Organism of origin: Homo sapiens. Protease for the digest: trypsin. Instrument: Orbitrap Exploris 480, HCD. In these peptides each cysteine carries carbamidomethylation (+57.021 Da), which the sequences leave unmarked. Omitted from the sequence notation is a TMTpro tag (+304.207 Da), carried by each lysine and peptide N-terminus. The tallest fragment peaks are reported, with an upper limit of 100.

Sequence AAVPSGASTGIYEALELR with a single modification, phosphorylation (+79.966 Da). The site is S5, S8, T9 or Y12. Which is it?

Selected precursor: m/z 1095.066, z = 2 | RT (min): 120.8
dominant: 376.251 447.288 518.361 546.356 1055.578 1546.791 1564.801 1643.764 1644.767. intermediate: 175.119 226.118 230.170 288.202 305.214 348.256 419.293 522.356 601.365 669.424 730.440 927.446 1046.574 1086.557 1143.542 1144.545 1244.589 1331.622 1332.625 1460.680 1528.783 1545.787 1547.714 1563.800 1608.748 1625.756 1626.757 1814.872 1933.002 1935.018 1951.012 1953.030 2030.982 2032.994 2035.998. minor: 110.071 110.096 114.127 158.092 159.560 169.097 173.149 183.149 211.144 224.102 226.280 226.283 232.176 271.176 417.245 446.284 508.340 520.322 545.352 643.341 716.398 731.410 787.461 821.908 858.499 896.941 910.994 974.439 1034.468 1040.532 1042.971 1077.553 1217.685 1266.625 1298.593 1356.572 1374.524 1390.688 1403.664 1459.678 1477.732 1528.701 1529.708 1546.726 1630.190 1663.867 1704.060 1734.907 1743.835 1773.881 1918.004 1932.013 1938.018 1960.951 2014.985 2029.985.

The modification resides on Y12; written in full, AAVPSGASTGIY[Phospho]EALELR. The site that agrees with b9+ at 1046.574 and y9+ at 1143.542 is Y12 and not T9. Looking at b9+ at 1046.574, y9+ at 1143.542 and y10+ at 1244.589, the match is with Y12, not with S8. The signal assigned to b9+ at 1046.574, y9+ at 1143.542 and y11+ at 1331.622 is compatible with Y12 and not with S5.

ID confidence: firm, 99%
Peak assignments: 158.09 y1-NH3+ | 175.12 y1+ | 271.18 y2-NH3+ | 288.20 y2+ | 305.21 whole tag | 348.26 a1+ | 376.25 b1+ | 417.25 y3+ | 419.29 a2+ | 447.29 b2+ | 518.36 a3+ | 546.36 b3+ | 601.37 y5+ | 730.44 b5+ | 787.46 b6+ | 858.50 b7+ | 1046.57 b9+ | 1143.54 y9+ | 1244.59 y10+ | 1331.62 y11+ | 1332.63 y11+ 13C | 1459.68 y13+ | 1528.70 y14-H2O+ | 1529.71 y14-H2O+ 13C | 1625.76 y15-H2O+ | 1643.76 y15+ | 2014.99 b17+